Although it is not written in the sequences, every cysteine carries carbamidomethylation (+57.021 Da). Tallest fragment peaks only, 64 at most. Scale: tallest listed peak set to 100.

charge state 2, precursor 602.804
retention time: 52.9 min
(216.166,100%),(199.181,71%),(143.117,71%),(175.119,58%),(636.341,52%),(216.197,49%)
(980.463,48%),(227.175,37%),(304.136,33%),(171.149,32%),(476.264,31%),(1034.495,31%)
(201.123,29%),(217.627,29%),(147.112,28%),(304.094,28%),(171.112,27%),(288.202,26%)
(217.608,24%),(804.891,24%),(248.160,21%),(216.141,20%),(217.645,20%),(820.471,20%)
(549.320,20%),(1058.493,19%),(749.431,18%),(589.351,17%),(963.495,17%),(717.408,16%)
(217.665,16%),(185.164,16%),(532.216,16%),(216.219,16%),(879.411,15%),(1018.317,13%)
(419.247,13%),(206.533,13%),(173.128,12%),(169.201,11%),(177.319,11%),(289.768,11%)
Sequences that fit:
* GLDSDQLGMLR	secure
Monoisotopic mass: 1203.5918 Da | Intensity explained: 25% | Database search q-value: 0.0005 | Observed mass: 1203.593 Da
Peak identities: 143.117 [a2], 171.112 [b2], 175.119 [y1], 288.202 [y2], 419.247 [y3], 476.264 [y4], 589.351 [y5], 717.408 [y6], 1034.495 [y9]

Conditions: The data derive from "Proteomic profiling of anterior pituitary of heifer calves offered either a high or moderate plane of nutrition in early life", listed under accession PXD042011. Species of origin: Bos taurus. The sample: material: anterior pituitary; treatment: high plane of nutrition; time: 21 weeks of age. Proteolysis: trypsin. Run on Q Exactive HF, fragmented with HCD.